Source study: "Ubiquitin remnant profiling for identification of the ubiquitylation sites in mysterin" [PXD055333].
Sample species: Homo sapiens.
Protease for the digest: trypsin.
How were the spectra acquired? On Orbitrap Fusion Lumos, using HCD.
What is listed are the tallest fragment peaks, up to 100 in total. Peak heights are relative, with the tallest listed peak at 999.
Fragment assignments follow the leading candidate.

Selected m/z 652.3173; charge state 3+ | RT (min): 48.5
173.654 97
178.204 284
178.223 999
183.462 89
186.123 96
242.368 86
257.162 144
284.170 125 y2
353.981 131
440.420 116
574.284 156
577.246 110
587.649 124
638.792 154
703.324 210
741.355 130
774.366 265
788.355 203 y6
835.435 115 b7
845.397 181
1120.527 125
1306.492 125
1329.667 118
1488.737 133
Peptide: K[+114.0429]AAHEALGQFC[+57.0215]C[+57.0215]ALHK
Reliability: weak, 60%
Close rivals: anything else [weak, 40%]